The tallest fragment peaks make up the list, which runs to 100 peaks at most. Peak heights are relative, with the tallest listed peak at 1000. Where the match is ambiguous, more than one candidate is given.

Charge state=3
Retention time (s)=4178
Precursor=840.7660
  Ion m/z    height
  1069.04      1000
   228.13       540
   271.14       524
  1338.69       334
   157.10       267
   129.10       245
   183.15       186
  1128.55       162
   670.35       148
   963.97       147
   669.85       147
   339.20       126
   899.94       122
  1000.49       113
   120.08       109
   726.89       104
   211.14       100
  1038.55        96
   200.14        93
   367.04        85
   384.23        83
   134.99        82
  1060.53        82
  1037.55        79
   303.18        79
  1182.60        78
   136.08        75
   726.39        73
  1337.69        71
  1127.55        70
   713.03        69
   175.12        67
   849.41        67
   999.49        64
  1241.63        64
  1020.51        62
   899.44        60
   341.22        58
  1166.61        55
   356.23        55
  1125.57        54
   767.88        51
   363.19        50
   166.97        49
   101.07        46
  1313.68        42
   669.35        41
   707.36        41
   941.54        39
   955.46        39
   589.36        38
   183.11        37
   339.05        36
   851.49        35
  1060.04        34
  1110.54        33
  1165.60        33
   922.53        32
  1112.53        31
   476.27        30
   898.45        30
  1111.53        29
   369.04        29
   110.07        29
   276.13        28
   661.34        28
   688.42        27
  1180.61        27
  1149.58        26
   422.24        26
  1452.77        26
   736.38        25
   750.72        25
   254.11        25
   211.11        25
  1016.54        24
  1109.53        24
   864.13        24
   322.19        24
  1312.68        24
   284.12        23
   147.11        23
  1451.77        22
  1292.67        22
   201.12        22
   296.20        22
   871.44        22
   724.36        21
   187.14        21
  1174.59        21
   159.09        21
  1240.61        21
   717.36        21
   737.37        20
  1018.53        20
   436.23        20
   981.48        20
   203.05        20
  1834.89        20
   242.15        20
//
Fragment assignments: 175.12 = y1, 303.18 = y2, 1149.58 = y9, 724.36 = y12^2, 767.88 = y13^2, 849.41 = y14^2, 899.94 = y15^2, 963.97 = y16^2, 1020.51 = y17^2, 1069.04 = y18^2, 713.03 = y18^3, 1125.57 = y19^2, 750.72 = y19^3, 1182.60 = y20^2, 157.10 = b1, 271.14 = b2, 384.23 = b3, 955.46 = y16-17^2, 1060.04 = y18-18^2, 1060.53 = y18-17^2, 254.11 = b2-17, 129.10 = a1, 356.23 = a3, 183.15 = internal LP-28, 200.14 = internal NL-28, 211.14 = internal LP, 228.13 = internal NL, 242.15 = internal IQ, 339.20 = internal PIQ, 101.07 = Imm-Q, 120.08 = Imm-F, 136.08 = Imm-Y
Candidate: [Carbamyl]-INLPIQTYSALNFRETSPEQR 99%
Modifications: carbamylation on the N-terminus; Chemical formula: C110H174N32O36; Precursor error: -0.3 ppm; Share of listed intensity explained: 58%; Backbone bonds with an ion: 12 of 20; Taxon: Homo sapiens; Precursor neutral mass: 2519.276 Da; Order not shown by the fragments: A10-N12, F13-E19

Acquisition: Biological source: Homo sapiens. Recorded for this sample: run type: fraction series; material: ureter tissue; clinical group: healthy; extract: whole tissue protein extract, OFFGel isoelectric focusing prefractionation, tryptic digest; method: Q Exactive, 120 min reversed-phase gradient, DDA; fraction: OFFGel fraction 4. Digestion protease: trypsin. Ion dissociation was performed by HCD.